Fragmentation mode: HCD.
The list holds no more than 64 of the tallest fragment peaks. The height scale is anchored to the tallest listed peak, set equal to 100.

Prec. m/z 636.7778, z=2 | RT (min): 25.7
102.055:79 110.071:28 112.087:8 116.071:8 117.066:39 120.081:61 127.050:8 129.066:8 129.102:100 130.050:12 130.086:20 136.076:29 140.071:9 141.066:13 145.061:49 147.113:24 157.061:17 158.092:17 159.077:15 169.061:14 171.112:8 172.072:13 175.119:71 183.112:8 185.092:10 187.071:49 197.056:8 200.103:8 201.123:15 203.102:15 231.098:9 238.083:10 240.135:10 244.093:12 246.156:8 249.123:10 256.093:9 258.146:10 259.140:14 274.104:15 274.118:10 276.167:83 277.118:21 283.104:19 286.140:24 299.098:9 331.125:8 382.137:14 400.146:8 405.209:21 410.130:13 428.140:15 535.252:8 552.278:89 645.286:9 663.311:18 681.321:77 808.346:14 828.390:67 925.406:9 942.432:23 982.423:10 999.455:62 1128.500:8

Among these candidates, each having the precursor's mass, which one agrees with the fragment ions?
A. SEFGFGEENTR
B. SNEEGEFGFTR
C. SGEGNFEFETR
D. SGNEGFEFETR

C, namely SGEGNFEFETR.

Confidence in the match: 99%
Ions assigned: 102.055 [imm(E)], 112.087 [imm(R-NH3)], 117.066 [a2], 120.081 [imm(F)], 127.050 [b2-H2O], 145.061 [b2], 158.092 [y1-NH3], 159.077 [int. GE-CO], 169.061 [int. GE-H2O], 172.072 [int. GN], 175.119 [y1], 187.071 [int. GE], 203.102 [int. ET-CO], 231.098 [int. ET], 244.093 [int. GEG], 249.123 [int. FE-CO], 256.093 [b3-H2O], 259.140 [y2-NH3], 274.104 [b3], 276.167 [y2], 277.118 [int. FE], 331.125 [b4], 405.209 [y3], 428.140 [b5-NH3], 535.252 [y4-NH3], 552.278 [y4], 663.311 [y5-H2O], 681.321 [y5], 828.390 [y6], 925.406 [y7-NH3], 942.432 [y7], 982.423 [y8-NH3], 999.455 [y8], 1128.500 [y9]